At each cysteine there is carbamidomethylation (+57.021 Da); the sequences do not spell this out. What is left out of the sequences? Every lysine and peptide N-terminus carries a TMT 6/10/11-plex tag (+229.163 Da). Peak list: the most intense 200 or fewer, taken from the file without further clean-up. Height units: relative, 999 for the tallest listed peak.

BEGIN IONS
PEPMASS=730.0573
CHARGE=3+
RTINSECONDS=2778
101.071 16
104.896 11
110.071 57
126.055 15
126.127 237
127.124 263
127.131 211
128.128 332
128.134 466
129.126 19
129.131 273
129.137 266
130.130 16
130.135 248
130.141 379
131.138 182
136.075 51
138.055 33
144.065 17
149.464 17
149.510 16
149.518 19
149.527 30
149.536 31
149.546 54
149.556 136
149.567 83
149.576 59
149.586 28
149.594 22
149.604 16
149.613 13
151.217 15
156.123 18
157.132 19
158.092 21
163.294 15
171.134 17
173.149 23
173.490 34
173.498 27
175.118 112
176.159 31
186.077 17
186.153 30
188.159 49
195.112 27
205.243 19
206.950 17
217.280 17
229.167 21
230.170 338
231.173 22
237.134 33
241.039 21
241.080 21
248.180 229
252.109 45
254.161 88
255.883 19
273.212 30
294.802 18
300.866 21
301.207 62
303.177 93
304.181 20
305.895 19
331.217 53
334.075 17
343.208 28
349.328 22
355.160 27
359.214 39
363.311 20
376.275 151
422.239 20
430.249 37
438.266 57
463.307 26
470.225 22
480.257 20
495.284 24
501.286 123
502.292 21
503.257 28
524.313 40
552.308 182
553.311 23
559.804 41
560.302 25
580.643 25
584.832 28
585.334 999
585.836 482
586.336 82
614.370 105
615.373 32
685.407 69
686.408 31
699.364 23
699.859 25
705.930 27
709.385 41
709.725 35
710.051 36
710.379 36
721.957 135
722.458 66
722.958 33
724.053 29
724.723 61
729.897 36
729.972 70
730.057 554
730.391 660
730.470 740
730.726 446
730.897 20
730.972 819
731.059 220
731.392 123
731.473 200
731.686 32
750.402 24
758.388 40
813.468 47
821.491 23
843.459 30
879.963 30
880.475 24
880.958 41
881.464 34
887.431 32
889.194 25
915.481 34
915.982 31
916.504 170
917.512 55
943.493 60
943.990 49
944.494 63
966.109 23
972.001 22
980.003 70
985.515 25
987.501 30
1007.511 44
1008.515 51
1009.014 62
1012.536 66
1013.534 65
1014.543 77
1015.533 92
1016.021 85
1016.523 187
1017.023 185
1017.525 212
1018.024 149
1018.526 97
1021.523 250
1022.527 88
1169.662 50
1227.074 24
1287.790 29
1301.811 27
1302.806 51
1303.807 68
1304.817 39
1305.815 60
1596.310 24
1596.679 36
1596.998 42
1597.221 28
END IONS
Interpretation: EAALAQQEEEKAEQR (prob. 0.99)
Modified residues: only the fixed ones | Formula: C86[13C]8H156N24[15N]2O33 | Explained intensity: 41% | Bond coverage: 11 of 14 | Neutral mass: 2187.150 Da
Annotation: 730.39: parent(3+) 13C; 730.06: parent(3+); 128.13: tag reporter; 730.73: parent(3+) 13C2; 130.14: tag reporter; 230.17: intact tag; 128.13: tag reporter; 129.13: tag reporter; 129.14: tag reporter; 127.12: tag reporter; 130.14: tag reporter; 126.13: tag reporter; 731.06: parent(3+) 13C3; 127.13: tag reporter; 131.14: tag reporter; 501.29: b3; 175.12: y1; 614.37: b4; 303.18: y2; 685.41: b5; 944.49: b13(2+) 13C2; 943.49: b13(2+); 331.22: a1; 943.99: b13(2+) 13C; 813.47: b6; 559.80: y7(2+); 359.21: b1; 430.25: b2; 915.48: y14(2+); 615.37: b4 13C; 686.41: b5 13C; 915.98: y14(2+) 13C; 843.46: b11(2+); 879.96: y13(2+); 724.05: parent-H2O(3+); 503.26: y4; 560.30: y7(2+) 13C; 495.28: y6(2+); 231.17: intact tag 13C; 502.29: b3 13C; 158.09: y1-NH3; 304.18: y2 13C; 129.13: tag reporter; 101.07: Q immonium; 130.13: tag reporter

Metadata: The sample was taken from Sus scrofa domesticus. Recorded for this sample: strain: Large White; material: myocardial tissue. The peptides result from digestion with trypsin. Acquisition details: instrument Orbitrap Fusion, fragmentation HCD.